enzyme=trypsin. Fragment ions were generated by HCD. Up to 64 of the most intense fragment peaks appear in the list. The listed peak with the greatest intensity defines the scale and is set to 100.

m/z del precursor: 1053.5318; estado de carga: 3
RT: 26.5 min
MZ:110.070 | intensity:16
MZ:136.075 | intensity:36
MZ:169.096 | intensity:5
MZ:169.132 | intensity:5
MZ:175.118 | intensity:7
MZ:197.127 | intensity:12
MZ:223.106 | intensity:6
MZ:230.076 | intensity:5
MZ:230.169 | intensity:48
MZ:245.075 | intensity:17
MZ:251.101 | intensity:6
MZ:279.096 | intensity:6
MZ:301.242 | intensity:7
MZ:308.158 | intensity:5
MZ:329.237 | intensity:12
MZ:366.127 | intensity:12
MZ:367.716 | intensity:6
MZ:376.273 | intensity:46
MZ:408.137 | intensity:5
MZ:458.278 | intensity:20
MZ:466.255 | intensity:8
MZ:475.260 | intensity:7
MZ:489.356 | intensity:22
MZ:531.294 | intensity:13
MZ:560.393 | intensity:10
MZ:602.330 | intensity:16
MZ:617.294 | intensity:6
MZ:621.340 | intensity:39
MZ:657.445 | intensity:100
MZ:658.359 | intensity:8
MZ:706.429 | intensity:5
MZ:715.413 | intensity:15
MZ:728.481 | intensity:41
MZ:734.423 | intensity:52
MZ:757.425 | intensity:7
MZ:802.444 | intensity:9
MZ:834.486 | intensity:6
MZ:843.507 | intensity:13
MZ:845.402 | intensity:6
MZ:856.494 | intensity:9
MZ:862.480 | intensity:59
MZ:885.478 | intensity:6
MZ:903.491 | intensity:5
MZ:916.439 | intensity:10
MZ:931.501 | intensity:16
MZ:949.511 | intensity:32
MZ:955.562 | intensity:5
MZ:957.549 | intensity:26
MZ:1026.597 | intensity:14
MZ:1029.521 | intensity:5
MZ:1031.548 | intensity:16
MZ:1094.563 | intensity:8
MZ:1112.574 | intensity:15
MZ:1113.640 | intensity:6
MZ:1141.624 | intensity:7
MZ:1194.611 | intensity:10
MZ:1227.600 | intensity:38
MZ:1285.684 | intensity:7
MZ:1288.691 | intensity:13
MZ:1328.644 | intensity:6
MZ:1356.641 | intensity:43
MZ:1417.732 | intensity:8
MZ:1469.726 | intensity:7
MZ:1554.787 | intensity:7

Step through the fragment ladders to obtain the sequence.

Precursor: m/z 1053.5318; charge: 3+; neutral mass: 3157.574 Da.

y ions in order from the C-terminus, measured from water plus a proton (19.018):
y1 376.273: +357.255 = K(+229.16)
y2 489.356: +113.083 = L/I
y3 560.393: +71.037 = A
y4 657.445: +97.052 = P
y5 728.481: +71.036 = A
y6 843.507: +115.026 = D
y7 957.549: +114.042 = N
y? 1113.640: +156.091 = a gap, perhaps R, or G + V
y? 1285.684: +172.044 = a gap, perhaps D + G
Delta mass, final y ion to intact peptide (MH+): 1872.90 = an unassigned stretch

b ions in order from the N-terminus, measured from a proton (1.007):
b1 329.237: +328.230 = V with the terminal +229.16
b2 458.278: +129.041 = E
b3 621.340: +163.062 = Y
b4 734.423: +113.083 = L/I
b5 862.480: +128.057 = Q
b6 949.511: +87.031 = S
b7 1112.574: +163.063 = Y
b8 1227.600: +115.026 = D
b9 1356.641: +129.041 = E
b10 1469.726: +113.085 = L/I

Given the precursor mass, the b ion at 1469.726 and the y ion at 1285.684 break bonds that are 404.18 apart: an unassigned stretch

Sequence with mass gaps: (tmt)-VEYLQSYDEL{404.18}{172.044}{156.091}NDAPALK(tmt). Each L may be isoleucine.

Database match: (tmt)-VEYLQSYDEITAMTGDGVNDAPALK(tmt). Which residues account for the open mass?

TAMT accounts for the 404.18 gap (calc. 404.173).
GD accounts for the 172.044 gap (calc. 172.048).
GV accounts for the 156.091 gap (calc. 156.090).
The peptide's calculated mass is 3157.589 Da.

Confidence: almost certain, 99%
Peak identities: 657.45 y4; 862.48 b5; 734.42 b4; 230.17 tag ion; 376.27 y1; 1356.64 b9; 728.48 y5; 621.34 b3; 1227.60 b8; 136.08 imm Y; 949.51 b6; 957.55 y7; 489.36 y2; 458.28 b2; 245.08 internal DE; 931.50 b6-H2O; 1112.57 b7; 843.51 y6; 329.24 b1; 366.13 internal SYD; 560.39 y3; 1094.56 b7-H2O; 1469.73 b10; 1285.68 y11; 301.24 a1; 1113.64 y9; 834.49 a5; 1328.64 a9; 223.11 internal SY-CO; 279.10 internal YD; 251.10 internal SY; 230.08 internal ND; 706.43 a4; 169.10 internal AP; 408.14 internal YDE